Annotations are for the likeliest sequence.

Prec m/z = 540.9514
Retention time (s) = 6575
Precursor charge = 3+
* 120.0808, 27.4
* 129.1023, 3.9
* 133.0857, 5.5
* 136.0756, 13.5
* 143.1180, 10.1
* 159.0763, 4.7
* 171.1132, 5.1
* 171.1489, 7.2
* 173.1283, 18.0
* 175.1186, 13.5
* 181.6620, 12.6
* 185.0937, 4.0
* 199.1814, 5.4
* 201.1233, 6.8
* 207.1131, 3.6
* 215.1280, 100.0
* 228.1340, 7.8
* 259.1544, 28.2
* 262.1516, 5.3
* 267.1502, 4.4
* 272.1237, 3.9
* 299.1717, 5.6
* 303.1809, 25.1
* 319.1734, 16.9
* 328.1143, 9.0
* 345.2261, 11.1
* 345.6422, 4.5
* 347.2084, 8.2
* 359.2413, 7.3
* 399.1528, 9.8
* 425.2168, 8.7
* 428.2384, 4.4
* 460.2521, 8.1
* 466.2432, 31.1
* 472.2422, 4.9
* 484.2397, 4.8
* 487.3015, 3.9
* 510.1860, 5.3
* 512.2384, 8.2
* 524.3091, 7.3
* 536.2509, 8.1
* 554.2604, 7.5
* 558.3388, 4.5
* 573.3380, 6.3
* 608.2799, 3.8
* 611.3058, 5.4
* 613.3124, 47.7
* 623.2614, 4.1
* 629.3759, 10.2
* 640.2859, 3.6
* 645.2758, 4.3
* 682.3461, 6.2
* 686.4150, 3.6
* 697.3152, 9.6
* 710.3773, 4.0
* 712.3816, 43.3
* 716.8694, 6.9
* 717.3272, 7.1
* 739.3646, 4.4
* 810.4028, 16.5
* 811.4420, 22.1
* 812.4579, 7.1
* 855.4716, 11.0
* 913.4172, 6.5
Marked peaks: 175.12: y1 +R; 262.15: y2 +S; 319.17: y3 +G; 466.24: y4 +F; 613.31: y5 +F; 712.38: y6 +V; 811.44: y7 +V; 171.11: b2 +AV; 299.17: b3 +Q; 697.32: b7; 810.40: b8 +L; 716.87: y13-18^2+; 143.12: a2; 328.11: int(PDD); 399.15: int(PDDA); 512.24: int(PDDAL); 611.31: int(PDDALV); 120.08: imm F
Proposed peptide: AVQPDDALVVFFGSR
Certainty: 0.99
Also possible: -
Modified residues: none
Backbone bonds with an ion: 10 of 14
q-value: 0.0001
Protein's organism: Mycobacterium tuberculosis
Precursor neutral mass: 1619.832 Da
Order not fixed by the main ion series: A1-V2, P4-A7

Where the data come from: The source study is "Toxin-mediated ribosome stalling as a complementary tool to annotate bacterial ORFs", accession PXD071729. The material is from Mycobacterium tuberculosis H37Rv. Peptides were generated by digestion with trypsin. The data come from Orbitrap Eclipse.